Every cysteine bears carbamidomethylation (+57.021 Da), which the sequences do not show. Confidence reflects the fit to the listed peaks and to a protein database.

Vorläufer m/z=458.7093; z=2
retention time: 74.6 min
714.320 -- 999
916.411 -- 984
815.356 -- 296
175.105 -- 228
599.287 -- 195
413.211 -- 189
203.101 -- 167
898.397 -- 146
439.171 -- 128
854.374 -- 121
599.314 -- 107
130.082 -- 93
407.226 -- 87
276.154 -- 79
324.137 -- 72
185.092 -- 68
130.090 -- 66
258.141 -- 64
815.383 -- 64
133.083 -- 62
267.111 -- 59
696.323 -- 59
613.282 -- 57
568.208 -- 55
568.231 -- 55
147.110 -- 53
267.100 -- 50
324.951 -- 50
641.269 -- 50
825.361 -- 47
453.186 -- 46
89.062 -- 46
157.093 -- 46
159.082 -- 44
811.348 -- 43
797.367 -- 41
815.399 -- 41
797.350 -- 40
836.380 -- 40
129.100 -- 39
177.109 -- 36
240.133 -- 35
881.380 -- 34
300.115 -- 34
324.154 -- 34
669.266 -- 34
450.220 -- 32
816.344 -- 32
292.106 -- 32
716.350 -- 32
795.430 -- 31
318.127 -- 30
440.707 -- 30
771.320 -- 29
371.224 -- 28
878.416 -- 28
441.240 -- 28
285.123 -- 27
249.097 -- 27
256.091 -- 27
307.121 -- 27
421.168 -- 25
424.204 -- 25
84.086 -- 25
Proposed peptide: TTDWHEK, probability 0.99
Modifications: none; Elemental formula: C40H57N11O14; Intensity explained: 63%; Backbone bonds with an ion: 6 of 6; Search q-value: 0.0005
Peaks accounted for: [(147.110, "y1"), (276.154, "y2"), (413.211, "y3"), (599.287, "y4"), (714.320, "y5"), (815.356, "y6"), (203.101, "b2"), (318.127, "b3"), (641.269, "b5"), (129.100, "y1-H2O"), (258.141, "y2-H2O"), (797.350, "y6-H2O"), (185.092, "b2-H2O"), (300.115, "b3-H2O"), (175.105, "a2"), (916.411, "prec"), (439.171, "DWH internal"), (453.186, "WHE internal"), (568.208, "DWHE internal")]

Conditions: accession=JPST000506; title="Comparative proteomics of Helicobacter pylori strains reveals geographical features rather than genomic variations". Sample details: organism: Helicobacter pylori. Digest: trypsin.